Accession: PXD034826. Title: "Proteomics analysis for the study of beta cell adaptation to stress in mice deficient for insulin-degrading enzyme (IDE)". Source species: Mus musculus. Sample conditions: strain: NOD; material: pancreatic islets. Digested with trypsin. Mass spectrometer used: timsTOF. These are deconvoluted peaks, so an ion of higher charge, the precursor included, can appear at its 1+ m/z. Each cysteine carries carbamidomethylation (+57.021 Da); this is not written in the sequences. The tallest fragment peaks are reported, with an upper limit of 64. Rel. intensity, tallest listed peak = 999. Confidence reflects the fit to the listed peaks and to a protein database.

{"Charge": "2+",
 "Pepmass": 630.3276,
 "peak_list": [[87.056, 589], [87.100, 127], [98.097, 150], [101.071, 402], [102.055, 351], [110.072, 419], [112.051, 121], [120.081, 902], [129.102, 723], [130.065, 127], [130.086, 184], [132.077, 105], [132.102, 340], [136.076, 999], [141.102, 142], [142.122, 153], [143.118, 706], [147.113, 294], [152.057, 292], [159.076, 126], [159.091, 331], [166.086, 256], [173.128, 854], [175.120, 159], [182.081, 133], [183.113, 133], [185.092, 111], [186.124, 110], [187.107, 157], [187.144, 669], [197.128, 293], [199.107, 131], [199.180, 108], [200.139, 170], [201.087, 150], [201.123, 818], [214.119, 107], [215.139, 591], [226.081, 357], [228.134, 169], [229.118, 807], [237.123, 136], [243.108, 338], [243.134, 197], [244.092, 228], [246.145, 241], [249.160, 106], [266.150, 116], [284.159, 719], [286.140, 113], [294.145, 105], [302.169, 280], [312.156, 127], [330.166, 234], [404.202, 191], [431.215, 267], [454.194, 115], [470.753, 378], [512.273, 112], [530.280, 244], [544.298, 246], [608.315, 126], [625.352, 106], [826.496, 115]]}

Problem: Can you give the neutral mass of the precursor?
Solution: The calculation (m/z − 1.00728) × 2 returns 1258.641 Da.

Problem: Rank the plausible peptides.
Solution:
1. ITSLEVENQNL, 99%

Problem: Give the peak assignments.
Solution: 87.06 [N immonium]; 101.07 [Q immonium]; 102.06 [E immonium]; 132.10 [y1+]; 187.14 [a2+]; 197.13 [b2-H2O+]; 215.14 [b2+]; 228.13 [y2-H2O+]; 229.12 [y2-NH3+]; 246.15 [y2+]; 284.16 [b3-H2O+]; 302.17 [b3+]; 312.16 [int(SLE-H2O)]; 330.17 [int(SLE)]; 431.22 [int(TSLE)]; 544.30 [b5+]; 625.35 [b6-H2O+]